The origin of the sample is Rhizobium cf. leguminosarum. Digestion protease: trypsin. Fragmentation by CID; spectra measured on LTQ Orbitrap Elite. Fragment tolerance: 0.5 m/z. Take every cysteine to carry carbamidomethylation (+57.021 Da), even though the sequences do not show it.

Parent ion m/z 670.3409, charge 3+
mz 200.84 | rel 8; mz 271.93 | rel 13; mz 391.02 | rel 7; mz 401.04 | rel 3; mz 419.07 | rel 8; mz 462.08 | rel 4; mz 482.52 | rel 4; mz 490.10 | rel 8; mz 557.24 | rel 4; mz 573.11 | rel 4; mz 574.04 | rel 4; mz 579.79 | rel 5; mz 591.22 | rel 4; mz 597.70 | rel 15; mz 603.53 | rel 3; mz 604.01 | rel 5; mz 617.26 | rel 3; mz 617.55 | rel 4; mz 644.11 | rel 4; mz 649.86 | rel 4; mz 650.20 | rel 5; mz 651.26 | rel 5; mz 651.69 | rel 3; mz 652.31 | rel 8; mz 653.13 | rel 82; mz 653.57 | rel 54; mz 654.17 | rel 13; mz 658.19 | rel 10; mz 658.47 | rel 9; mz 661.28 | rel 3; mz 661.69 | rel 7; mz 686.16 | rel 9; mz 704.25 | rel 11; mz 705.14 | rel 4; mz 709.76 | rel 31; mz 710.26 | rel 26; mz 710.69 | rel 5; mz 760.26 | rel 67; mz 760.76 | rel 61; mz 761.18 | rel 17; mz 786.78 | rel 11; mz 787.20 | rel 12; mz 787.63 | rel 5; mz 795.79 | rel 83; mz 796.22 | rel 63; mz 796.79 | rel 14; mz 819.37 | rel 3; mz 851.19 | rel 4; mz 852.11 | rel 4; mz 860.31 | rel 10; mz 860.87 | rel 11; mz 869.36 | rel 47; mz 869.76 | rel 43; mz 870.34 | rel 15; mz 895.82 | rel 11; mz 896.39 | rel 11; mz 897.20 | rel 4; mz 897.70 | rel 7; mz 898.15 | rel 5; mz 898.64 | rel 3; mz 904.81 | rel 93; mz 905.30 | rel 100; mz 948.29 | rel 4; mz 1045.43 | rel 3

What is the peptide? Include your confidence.
AEAFATLPFDHSAYVTIR (confident, 99%)

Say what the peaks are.
200.84 [b2]; 271.93 [b3]; 419.07 [b4]; 490.10 [b5]; 591.22 [b6]; 653.13 [y11++]; 704.25 [b7]; 705.14 [b7 isotope]; 709.76 [y12++]; 760.26 [y13++]; 787.20 [y14-H2O++]; 795.79 [y14++]; 869.36 [y15++]; 905.30 [y16++]

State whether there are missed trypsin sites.
Missed cleavages: none.

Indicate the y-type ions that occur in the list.
y11, y12, y13, y14, y15 and y16.

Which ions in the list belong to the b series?
b2, b3, b4, b5, b6 and b7.

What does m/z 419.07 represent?
Peak at m/z 419.07, assigned b4: the first 4 residues (AEAF), charge 1+.